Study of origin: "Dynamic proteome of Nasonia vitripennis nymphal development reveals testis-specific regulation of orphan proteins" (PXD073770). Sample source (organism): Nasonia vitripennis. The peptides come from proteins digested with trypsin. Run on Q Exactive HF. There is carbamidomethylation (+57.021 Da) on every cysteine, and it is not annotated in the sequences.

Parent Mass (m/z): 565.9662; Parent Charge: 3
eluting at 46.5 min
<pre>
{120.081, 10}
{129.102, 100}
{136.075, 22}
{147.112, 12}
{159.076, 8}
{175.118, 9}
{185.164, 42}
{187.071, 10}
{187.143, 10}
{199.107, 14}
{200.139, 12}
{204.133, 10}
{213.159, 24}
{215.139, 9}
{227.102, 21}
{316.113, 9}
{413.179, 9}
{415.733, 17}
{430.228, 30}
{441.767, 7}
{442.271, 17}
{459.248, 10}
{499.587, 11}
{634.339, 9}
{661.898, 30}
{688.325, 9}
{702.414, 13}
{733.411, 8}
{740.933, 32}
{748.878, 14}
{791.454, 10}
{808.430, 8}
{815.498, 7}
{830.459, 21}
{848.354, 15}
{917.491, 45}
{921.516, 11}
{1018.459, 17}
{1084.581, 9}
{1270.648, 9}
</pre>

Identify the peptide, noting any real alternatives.
  AKPEWYLQIHPEGK (prob. 99%)

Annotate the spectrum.
129.102 -> y1-H2O+ | 430.228 -> y4+ | 136.075 -> imm(Y) | 748.878 -> y12++ | 200.139 -> b2+ | 147.112 -> y1+ | 921.516 -> y8+ | 499.587 -> y12+++ | 204.133 -> y2+ | 1270.648 -> y10+ | 1084.581 -> y9+ | 808.430 -> y7+